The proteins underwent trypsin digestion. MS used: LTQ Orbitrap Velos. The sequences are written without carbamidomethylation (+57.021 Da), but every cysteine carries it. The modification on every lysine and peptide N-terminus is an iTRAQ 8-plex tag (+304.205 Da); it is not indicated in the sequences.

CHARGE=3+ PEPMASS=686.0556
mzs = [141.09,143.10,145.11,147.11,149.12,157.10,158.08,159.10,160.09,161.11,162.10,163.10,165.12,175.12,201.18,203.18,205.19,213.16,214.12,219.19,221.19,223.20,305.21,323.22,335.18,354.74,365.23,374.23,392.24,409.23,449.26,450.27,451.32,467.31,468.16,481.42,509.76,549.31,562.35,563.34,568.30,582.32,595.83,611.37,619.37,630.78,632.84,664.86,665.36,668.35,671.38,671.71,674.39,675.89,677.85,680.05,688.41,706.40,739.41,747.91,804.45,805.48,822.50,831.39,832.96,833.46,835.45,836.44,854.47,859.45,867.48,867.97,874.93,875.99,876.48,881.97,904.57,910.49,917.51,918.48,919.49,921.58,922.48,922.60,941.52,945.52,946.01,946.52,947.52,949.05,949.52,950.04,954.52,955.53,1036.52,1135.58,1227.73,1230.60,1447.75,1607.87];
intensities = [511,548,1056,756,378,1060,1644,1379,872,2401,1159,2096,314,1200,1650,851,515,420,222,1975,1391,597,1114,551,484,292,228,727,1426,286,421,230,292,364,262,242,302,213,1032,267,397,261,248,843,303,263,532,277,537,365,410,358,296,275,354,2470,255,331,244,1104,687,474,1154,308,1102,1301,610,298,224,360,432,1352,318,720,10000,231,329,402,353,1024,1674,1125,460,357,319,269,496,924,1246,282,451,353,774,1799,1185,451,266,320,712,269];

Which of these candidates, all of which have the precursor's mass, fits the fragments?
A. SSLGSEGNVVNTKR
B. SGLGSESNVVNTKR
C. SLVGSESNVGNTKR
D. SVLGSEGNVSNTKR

Choice B, SGLGSESNVVNTKR. Compare the matched b and y ions: 10 for A, 19 for B, 6 for C and 6 for D.

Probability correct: 99%
Labelled peaks:
ion	m/z
p-18^3	680.05
b1	392.24
y13^2 isotope	833.46
y1	175.12
b8	1036.52
y4	822.50
y5	921.58
y11^2	747.91
y13^2	832.96
b3	562.35
y8^2	611.37
y12^2	804.45
b6	835.45
y4-17	805.48
b7	922.48
b9	1135.58
b2	449.26
b5	706.40
b13^2	941.52
b4	619.37
y3^2	354.74
y9^2	675.89